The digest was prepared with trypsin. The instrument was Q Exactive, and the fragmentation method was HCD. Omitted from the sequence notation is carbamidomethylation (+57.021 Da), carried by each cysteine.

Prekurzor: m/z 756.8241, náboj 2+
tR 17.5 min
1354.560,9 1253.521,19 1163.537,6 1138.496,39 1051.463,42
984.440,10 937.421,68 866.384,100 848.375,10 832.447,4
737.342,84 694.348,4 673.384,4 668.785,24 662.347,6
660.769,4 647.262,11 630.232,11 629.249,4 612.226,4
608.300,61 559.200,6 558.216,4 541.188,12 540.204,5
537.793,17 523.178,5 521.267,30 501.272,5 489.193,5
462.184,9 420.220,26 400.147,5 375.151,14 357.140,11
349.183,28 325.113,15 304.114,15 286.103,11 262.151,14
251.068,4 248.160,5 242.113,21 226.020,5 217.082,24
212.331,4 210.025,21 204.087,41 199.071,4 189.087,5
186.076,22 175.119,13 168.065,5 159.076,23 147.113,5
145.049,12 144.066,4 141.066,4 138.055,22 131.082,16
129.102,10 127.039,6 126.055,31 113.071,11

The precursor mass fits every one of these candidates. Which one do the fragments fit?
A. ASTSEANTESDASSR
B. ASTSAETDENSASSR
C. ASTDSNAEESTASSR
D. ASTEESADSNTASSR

C - ASTDSNAEESTASSR. How many b and y ions match? 7 for A, 7 for B, 17 for C and 8 for D.

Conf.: almost certain
Peak identities: {"a_2": 131.082, "b_2-H2O": 141.066, "b_2": 159.076, "y_1": 175.119, "internal-ST": 189.087, "internal-TD-H2O": 199.071, "internal-TD": 217.082, "b_3-H2O": 242.113, "y_2": 262.151, "internal-STD-H2O": 286.103, "internal-STD": 304.114, "y_3": 349.183, "b_4-H2O": 357.140, "b_4": 375.151, "y_4": 420.220, "b_5": 462.184, "y_5": 521.267, "b_6-H2O": 558.216, "b_6-NH3": 559.200, "y_6": 608.300, "b_7-H2O": 629.249, "b_7-NH3": 630.232, "b_7": 647.262, "y_13-H2O++": 668.785, "y_7": 737.342, "y_8-H2O": 848.375, "y_8": 866.384, "y_9": 937.421, "y_10": 1051.463, "y_11": 1138.496, "y_12": 1253.521, "y_13": 1354.560}